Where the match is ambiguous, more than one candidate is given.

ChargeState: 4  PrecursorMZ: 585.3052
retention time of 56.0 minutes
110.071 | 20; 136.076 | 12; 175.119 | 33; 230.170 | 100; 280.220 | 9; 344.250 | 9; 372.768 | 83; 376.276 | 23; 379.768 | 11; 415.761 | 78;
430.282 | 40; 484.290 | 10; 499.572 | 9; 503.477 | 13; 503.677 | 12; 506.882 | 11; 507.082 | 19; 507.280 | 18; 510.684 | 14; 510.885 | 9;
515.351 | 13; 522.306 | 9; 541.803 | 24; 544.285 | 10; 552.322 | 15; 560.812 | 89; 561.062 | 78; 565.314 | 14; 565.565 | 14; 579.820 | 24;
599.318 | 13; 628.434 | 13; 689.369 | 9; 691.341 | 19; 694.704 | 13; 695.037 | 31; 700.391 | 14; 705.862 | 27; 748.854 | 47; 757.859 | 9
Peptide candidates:
1. [TMT6plex]-K[TMT6plex]QDHDDS[Phospho]DDVLK[TMT6plex]R - near certain
PTMs: a TMT 6/10/11-plex tag on the N-terminus, a TMT 6/10/11-plex tag on K1, phosphorylation on S7 and a TMT 6/10/11-plex tag on K12
Elemental formula: C87[13C]12H164N24[15N]3O35P
Calculated monoisotopic mass: 2337.1934 Da
Precursor mass error: -0.7 ppm
Protein match: Pre-mRNA-processing ATP-dependent RNA helicase PRP5, putative (PF3D7_0508700, Q8I416)
Residues: 30-42
Species: Plasmodium falciparum
Residues whose order the peaks leave open: K1-D3, S7-D8, V10-K12
Labelled peaks:
110.071 | 20 (imm H); 136.076 | 12 (n/a); 175.119 | 33 (y1); 230.170 | 100 (whole tag); 280.220 | 9 (n/a); 344.250 | 9 (n/a); 372.768 | 83 (y4++); 376.276 | 23 (n/a); 379.768 | 11 (n/a); 415.761 | 78 (b3++);
430.282 | 40 (y5++); 484.290 | 10 (b4++); 499.572 | 9 (n/a); 503.477 | 13 (n/a); 503.677 | 12 (n/a); 506.882 | 11 (n/a); 507.082 | 19 (n/a); 507.280 | 18 (n/a); 510.684 | 14 (n/a); 510.885 | 9 (n/a);
515.351 | 13 (y2-NH3); 522.306 | 9 (y7-H3PO4++); 541.803 | 24 (b5++); 544.285 | 10 (n/a); 552.322 | 15 (n/a); 560.812 | 89 (parent-H3PO4++++); 561.062 | 78 (parent-H3PO4++++ 13C); 565.314 | 14 (n/a); 565.565 | 14 (n/a); 579.820 | 24 (y8-H3PO4++);
599.318 | 13 (b6++); 628.434 | 13 (y3-NH3); 689.369 | 9 (n/a); 691.341 | 19 (b8-H3PO4++); 694.704 | 13 (n/a); 695.037 | 31 (n/a); 700.391 | 14 (n/a); 705.862 | 27 (y10-H3PO4++); 748.854 | 47 (b9-H3PO4++); 757.859 | 9 (n/a)

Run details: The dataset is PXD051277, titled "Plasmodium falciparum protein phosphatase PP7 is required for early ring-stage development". Sample source (organism): Plasmodium falciparum 3D7. Experimental condition: strain: 3D7 DiCre PP7-HA:loxP; material: schizonts (saponin-lysed parasite pellet); medium: RPMI 1640 with Albumax II in human erythrocytes; extract: SMOAC phosphopeptide enrichment, basic reversed-phase fractionation; tmt channels: vehicle (DMSO) vs rapamycin-induced PP7 disruption, 5 each; fraction: fraction 4. The proteins were cleaved with trypsin. Spectra from Orbitrap Eclipse, fragmentation method HCD.